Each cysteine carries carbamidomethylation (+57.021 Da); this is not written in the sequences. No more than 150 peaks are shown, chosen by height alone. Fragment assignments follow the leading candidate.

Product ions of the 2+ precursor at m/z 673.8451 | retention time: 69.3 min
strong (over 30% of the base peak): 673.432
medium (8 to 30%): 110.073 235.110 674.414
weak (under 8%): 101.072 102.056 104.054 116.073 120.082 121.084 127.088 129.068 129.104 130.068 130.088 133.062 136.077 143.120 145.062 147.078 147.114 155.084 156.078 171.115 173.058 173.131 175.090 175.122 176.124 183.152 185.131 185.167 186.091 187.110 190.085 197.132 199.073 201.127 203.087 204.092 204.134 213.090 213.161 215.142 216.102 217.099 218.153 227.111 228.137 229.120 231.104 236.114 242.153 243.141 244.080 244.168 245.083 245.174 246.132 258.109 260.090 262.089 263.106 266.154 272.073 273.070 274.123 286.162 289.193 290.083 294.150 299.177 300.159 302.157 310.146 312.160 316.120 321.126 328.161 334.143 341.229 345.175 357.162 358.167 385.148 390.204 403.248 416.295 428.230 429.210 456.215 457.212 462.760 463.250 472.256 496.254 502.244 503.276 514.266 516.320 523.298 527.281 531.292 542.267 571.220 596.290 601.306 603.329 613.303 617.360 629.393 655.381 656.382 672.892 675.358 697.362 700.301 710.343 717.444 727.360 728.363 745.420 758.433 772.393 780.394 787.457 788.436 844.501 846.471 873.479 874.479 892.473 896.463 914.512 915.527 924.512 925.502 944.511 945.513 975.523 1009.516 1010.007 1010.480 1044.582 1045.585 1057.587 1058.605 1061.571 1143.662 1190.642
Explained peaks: y9 944.511 | y8 873.479 | b2-H2O 272.073 | b2 290.083 | b3-H2O 385.148 | y1 147.114 | y10 1057.587 | y1-H2O 129.104 | y5 516.320 | y9+i 945.513 | y6 629.393 | a1 102.056 | y2-NH3 201.127 | y7 758.433 | internal LAD 300.159 | internal DEL 358.167 | y2 218.153 | y8+i 874.479 | y3 289.193 | y1-NH3 130.088 | y8-H2O²⁺ 428.230 | b5-H2O 571.220 | a2 262.089
Assignment: ECLADELINAAK (confidence 99%)
Formula: C56H95N15O21S
Precursor error: +15.5 ppm
Intensity explained: 15%
Bond coverage: 9 of 11
Organism: Homo sapiens
Stretches of unproven order: E1-C2, I8-N9

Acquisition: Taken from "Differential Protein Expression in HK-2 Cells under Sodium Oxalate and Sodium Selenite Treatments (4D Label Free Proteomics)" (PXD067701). In terms of species, the sample is from Homo sapiens. Urea lysis, FASP trypsin digestion; nanoLC (EASY nLC 1200, 30 cm C18, 150 min gradient) on Q Exactive HF-X, data-dependent acquisition, HCD top 60. Recorded for this sample: strain: HK-2; material: cells. Protease used: trypsin. Which fragmentation method? HCD.